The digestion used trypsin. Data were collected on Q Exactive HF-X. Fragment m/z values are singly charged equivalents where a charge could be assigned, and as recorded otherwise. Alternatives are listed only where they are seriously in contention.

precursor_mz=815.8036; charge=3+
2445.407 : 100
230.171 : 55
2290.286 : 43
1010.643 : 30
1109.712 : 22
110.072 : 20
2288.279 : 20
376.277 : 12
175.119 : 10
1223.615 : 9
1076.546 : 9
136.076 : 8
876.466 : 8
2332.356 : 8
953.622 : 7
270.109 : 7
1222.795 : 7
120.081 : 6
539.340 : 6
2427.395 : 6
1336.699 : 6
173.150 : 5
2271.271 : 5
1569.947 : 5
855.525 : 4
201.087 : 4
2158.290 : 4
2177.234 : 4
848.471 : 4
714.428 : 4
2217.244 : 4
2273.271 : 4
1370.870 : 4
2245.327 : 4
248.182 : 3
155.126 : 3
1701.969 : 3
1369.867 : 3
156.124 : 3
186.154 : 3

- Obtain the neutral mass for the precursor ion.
  Multiplying (m/z − 1.00728) by 3 gives a neutral mass of 2444.389 Da.

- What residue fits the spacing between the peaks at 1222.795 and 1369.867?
  Delta = 147.072; match: phenylalanine (F) (residue mass 147.068).

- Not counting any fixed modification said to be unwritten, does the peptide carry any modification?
  Yes; acetylation on the N-terminus, a TMT 6/10/11-plex tag on K7, a TMT 6/10/11-plex tag on K15 and a TMT 6/10/11-plex tag on K17.

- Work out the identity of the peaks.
  376.277 [y1 +K[+229.1629]], 539.340 [y2 +Y], 953.622 [y4 +GK[+229.1629]], 1010.643 [y5 +G], 1109.712 [y6 +V], 1222.795 [y7 +I], 1369.867 [y8 +F], 1569.947 [y10 +AE], 2158.290 [y14], 2245.327 [y15 +S], 2332.356 [y16 +S], 201.087 [b2 +[+42.0106]-AS], 876.466 [b7], 1076.546 [b9 +AE], 1223.615 [b10 +F], 1336.699 [b11 +I], 270.109 [b3-H2O], 848.471 [a7], 2445.407 [prec], 120.081 [imm. F], 136.076 [imm. Y], 230.171 [whole tag], 1370.870 [y8 M+1]

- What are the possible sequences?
  [+42.0106]-ASSSGSK[+229.1629]AEFIVGGK[+229.1629]YK[+229.1629]
Conf.: 99%
Other contenders: -

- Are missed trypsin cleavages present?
  Missed cleavage count: 2; located after K7 and K15.

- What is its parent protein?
  Casein kinase I isoform alpha (CSNK1A1, P48729), residues 2 to 18.

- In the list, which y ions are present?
  y1, y2, y4, y5, y6, y7, y8, y10, y14, y15 and y16.